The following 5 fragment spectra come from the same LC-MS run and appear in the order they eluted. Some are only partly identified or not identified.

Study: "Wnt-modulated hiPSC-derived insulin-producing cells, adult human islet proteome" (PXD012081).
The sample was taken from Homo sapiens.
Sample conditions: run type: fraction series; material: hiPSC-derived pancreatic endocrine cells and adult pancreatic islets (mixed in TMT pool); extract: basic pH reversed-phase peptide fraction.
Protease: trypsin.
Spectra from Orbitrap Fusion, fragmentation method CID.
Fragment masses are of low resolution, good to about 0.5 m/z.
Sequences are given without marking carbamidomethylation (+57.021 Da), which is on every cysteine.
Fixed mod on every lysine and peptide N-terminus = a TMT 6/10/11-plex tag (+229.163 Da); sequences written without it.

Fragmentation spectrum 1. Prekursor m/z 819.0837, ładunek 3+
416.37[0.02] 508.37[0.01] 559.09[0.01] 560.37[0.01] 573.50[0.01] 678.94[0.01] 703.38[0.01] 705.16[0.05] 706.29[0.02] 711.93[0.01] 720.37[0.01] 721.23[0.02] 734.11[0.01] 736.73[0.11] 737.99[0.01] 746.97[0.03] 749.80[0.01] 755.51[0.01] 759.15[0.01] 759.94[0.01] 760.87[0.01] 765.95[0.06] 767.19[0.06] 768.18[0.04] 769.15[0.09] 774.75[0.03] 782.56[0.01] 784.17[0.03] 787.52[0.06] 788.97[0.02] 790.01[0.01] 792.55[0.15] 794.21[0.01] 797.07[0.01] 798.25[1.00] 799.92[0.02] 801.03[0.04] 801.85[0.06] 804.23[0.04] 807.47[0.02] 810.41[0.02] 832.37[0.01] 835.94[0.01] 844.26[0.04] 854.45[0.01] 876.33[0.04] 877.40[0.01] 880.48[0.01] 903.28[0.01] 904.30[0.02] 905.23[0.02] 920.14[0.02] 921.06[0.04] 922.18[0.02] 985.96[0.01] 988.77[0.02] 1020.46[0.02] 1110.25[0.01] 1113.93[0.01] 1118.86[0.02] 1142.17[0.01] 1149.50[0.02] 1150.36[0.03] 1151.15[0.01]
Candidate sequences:
1) ADSSDKM[+15.9949]PNDQASGSGGK	0.90
Precursor mass error: +1.1 ppm
Intensity explained: 9%
Peaks accounted for:
792.55 y7
705.16 b5
706.29 b5 isotope
721.23 y6

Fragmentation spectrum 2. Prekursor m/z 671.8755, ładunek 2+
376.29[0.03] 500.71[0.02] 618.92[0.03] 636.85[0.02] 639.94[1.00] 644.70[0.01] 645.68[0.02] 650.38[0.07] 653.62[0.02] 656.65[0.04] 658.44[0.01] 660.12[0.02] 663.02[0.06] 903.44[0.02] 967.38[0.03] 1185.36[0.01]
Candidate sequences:
1) YAM[+15.9949]LQDK	0.90
Precursor mass error: -0.3 ppm
Intensity explained: 8%
Peaks accounted for:
663.02 precursor-H2O 2+
376.29 y1
967.38 b6

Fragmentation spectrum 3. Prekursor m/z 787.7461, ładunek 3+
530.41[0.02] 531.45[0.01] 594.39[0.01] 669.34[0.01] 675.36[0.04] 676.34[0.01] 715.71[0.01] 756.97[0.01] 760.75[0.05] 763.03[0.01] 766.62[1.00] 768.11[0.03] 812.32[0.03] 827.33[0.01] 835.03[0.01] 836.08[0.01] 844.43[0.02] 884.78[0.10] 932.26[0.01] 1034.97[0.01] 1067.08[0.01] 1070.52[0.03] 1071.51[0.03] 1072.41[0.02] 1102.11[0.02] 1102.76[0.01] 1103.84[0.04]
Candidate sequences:
1) SATADQEFSKEDM[+15.9949]AK	0.90
Precursor mass error: +1.1 ppm
Intensity explained: 10%
Peaks accounted for:
884.78 b12 2+
675.36 b5
844.43 y10 2+
676.34 b5 isotope

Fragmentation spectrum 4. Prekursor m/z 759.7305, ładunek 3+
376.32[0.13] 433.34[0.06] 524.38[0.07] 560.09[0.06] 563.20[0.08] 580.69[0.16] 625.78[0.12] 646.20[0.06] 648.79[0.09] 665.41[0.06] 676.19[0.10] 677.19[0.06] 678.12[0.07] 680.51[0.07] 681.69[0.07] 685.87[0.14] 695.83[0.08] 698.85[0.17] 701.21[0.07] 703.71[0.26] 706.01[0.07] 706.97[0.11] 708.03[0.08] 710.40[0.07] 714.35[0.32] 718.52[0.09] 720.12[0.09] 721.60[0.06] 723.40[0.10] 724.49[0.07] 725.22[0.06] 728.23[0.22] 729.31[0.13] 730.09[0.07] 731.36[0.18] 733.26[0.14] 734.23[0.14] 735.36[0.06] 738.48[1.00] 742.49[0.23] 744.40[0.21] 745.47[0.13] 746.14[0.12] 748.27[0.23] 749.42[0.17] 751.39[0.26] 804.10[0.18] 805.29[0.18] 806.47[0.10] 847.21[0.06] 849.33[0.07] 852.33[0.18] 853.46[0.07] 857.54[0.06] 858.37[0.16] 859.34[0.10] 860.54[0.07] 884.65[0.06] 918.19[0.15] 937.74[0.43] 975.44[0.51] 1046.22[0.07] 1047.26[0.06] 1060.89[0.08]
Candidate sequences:
1) LSSEGTLEISNIQIEDSGR	0.75
Peaks accounted for:
728.23 b12-H2O 2+ or y13-H2O 2+
804.10 y7 or b6
676.19 y6
563.20 y5
1046.22 b8
646.20 b4

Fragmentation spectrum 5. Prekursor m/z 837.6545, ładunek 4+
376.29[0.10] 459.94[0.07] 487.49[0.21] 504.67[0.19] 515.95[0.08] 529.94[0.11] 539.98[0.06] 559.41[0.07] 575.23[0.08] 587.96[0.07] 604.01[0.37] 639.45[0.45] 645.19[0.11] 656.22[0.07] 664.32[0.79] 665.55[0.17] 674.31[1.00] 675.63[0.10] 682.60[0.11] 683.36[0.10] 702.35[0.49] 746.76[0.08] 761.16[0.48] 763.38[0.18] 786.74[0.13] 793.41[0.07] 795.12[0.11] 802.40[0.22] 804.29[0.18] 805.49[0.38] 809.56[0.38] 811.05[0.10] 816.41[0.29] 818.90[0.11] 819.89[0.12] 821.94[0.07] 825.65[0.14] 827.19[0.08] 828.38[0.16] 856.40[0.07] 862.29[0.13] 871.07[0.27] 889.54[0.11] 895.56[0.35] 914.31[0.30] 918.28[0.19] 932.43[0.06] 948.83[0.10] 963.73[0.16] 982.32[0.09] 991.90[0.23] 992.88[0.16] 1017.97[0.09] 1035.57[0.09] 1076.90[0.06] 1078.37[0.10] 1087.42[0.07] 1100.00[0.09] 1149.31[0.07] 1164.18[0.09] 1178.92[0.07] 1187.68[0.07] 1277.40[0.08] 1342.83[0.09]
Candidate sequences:
1) ITDVM[+15.9949]ICAGASGVSSCM[+15.9949]GDSGGPLVCQK	0.99
Precursor mass error: +4.4 ppm
Intensity explained: 37%
Peaks accounted for:
664.32 y3
639.45 b10 2+
805.49 b5
604.01 b9 2+
914.31 y15 2+
871.07 y14 2+
487.49 y6 2+
918.28 b6
763.38 y4
804.29 b14 2+
376.29 y1
1078.37 b7 or b19-H2O 2+
1100.00 y20 2+
1342.83 b25 2+
515.95 y7 2+
459.94 b6 2+
1149.31 b8
1178.92 b22-H2O 2+
587.96 y9 2+
559.41 b3
539.98 b7 2+